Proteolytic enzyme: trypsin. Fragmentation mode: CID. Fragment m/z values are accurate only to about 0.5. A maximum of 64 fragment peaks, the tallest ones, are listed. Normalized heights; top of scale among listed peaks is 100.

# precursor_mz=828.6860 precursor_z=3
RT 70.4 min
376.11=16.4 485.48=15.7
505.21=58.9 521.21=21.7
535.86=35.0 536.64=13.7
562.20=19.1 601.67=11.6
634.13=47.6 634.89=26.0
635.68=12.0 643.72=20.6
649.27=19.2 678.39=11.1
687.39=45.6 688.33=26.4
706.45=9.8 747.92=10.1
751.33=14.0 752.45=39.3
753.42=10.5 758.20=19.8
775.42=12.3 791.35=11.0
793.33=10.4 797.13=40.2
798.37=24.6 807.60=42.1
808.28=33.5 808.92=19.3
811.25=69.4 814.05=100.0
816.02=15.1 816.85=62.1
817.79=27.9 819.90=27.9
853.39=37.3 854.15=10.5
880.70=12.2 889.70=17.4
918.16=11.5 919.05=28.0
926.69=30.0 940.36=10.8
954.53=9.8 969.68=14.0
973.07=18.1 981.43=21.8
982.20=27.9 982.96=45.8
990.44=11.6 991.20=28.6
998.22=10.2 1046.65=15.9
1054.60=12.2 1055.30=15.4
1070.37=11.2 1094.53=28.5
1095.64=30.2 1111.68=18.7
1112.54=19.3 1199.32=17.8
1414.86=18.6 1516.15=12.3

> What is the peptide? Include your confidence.
FEDEGAGFEESSETGDYEEK[TMT6plex]
Posterior probability: 99%

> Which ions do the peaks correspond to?
y1	376.11
y2	505.21
b4	521.21
y7^2+	535.86
y3	634.13
y9^2+ or b12^2+	643.72
b6	649.27
y10^2+	687.39
b14^2+	758.20
y4	797.13
y12^2+	816.85
b8	853.39
y13^2+	889.70
y14^2+	918.16
b18-H2O^2+	981.43
b9 or y16^2+	982.20
b18^2+	990.44
b19^2+	1054.60
y7	1070.37
y8	1199.32

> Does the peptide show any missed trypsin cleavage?
No missed sites.

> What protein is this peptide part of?
Microtubule-associated protein 1B (MAP1B, P46821, Homo sapiens), residues 926 to 945 (not unique: other genes encoding it, 1).